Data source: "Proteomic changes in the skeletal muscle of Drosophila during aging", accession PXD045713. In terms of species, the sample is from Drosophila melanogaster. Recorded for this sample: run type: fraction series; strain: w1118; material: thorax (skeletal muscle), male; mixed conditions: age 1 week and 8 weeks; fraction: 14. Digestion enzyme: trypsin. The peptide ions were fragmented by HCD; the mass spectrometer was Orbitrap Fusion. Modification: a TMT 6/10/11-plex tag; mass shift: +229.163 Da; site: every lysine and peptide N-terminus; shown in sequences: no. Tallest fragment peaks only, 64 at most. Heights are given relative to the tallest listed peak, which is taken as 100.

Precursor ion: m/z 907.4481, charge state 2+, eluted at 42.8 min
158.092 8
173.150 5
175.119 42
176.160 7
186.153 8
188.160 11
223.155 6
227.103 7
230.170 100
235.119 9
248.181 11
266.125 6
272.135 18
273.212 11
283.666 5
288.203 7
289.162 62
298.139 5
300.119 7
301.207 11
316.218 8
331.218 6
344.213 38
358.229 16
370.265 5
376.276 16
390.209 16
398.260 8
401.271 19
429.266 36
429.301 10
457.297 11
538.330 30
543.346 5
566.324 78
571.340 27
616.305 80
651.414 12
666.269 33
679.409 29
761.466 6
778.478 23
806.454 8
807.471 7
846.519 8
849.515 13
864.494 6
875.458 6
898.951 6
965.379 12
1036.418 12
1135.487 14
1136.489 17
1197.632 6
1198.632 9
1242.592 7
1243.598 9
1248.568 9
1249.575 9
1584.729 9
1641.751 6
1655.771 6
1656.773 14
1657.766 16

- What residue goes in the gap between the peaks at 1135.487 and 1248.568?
  The separation is 113.081, consistent with leucine or isoleucine (L/I) at residue mass 113.084.

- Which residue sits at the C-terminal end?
  Arginine, i.e. R.

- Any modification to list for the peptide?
  Negative.

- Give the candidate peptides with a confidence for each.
  AGAHIVAPSDMMDNR
Estimated probability: 0.99
Other candidates: none

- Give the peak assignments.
  230.170 is tag ion, 566.324 is b_4+, 289.162 is y_2+, 175.119 is y_1+, 429.266 is b_3+, 666.269 is y_5+, 538.330 is a_4+, 679.409 is b_5+, 778.478 is b_6+, 401.271 is a_3+, 272.135 is y_2-NH3+, 1136.489 is y_10+ iso1, 358.229 is b_2+, 1135.487 is y_10+, 849.515 is b_7+, 1036.418 is y_9+, 651.414 is a_5+, 965.379 is y_8+, 301.207 is b_1+, 273.212 is a_1+, 1249.575 is y_11+ iso1, 1248.568 is y_11+, 158.092 is y_1-NH3+, 300.119 is PSD internal, 266.125 is GAH internal